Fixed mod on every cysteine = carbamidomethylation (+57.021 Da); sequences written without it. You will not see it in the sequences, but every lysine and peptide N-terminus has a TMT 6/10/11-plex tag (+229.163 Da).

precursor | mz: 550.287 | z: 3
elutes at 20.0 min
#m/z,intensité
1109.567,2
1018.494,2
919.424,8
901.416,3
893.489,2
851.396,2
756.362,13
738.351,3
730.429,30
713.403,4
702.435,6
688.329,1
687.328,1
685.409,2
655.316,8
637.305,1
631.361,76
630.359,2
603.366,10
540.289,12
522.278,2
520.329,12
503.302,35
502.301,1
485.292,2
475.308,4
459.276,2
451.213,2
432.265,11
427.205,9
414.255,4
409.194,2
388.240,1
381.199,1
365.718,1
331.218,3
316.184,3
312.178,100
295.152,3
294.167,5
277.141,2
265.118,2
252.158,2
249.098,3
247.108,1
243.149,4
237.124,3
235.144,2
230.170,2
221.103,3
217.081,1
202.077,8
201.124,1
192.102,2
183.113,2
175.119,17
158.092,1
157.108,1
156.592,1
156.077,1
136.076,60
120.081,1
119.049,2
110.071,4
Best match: TTAQVYTDLN(deam)HR - 0.99
Modifications: deamidation on N10
Explained intensity: 87%
Bond coverage: 11 of 11
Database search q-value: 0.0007
Neutral mass: 1647.839 Da
Order not fixed by the main ion series: none
Fragment annotation:
  175.12 y(1)
  312.18 y(2)
  156.59 y(2)(2+)
  427.21 y(3)
  540.29 y(4)
  655.32 y(5)
  756.36 y(6)
  919.42 y(7)
  1018.49 y(8)
  331.22 b(1)
  432.27 b(2)
  503.30 b(3)
  631.36 b(4)
  730.43 b(5)
  893.49 b(6)
  1109.57 b(8)
  157.11 y(1)-18
  158.09 y(1)-17
  294.17 y(2)-18
  295.15 y(2)-17
  409.19 y(3)-18
  522.28 y(4)-18
  637.31 y(5)-18
  738.35 y(6)-18
  901.42 y(7)-18
  451.21 y(7)-18(2+)
  414.26 b(2)-18
  485.29 b(3)-18
  713.40 b(5)-17
  475.31 a(3)
  603.37 a(4)
  702.44 a(5)
  217.08 internal TD
  237.12 internal YT-28
  247.11 internal YT-18
  265.12 internal YT
  110.07 Imm-H
  136.08 Imm-Y
  230.17 tag ion

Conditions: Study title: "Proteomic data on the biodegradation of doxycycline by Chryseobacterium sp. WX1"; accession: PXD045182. The sample material stems from Chryseobacterium sp. P567. Proteolytic enzyme: trypsin. Instrument and fragmentation method: Orbitrap Exploris 480, HCD.